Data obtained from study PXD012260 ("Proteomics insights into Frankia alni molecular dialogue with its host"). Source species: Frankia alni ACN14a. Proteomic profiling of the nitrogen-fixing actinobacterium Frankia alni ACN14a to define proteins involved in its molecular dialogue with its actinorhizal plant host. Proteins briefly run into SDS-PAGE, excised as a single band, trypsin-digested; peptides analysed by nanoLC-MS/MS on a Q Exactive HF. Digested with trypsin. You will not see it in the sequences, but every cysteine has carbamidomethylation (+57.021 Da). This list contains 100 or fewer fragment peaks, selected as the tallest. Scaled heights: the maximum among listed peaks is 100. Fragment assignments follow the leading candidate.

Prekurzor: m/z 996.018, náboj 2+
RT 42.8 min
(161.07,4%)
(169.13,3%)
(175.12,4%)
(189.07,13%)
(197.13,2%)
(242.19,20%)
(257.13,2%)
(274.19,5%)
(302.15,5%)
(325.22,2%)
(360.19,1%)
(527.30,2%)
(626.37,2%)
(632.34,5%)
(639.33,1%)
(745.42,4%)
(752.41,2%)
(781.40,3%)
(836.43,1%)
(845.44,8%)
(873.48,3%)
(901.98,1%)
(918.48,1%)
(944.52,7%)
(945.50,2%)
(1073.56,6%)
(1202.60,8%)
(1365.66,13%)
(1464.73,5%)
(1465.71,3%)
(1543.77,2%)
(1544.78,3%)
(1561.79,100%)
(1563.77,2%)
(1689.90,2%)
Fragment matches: y_1 = 175.12; y_2 = 274.19; y_6 = 632.34; y_7 = 745.42; y_8 = 873.48; y_9 = 944.52; y_10 = 1073.56; y_11 = 1202.60; y_12 = 1365.66; y_13 = 1464.73; y_14 = 1561.79; y_14++ = 781.40; y_15 = 1689.90; y_15++ = 845.44; b_2 = 189.07; b_3 = 302.15; b_5 = 527.30; b_6 = 626.37; b_8 = 918.48; y_14-H2O = 1543.77; a_2 = 161.07; internal-PV-CO = 169.13; internal-PV = 197.13; internal-LK = 242.19; internal-KPV = 325.22; internal-PVY = 360.19; y_14-H2O isotope = 1544.78
Candidate peptides:
  GMLKPVYEEAQLGTAEVR [99%]
Modified residues: none | Intensity explained: 94% | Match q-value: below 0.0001 | Protein: Translation initiation factor IF-2 (infB, Q0RDS4) | Protein's organism: Frankia alni | Neutral mass: 1990.021 Da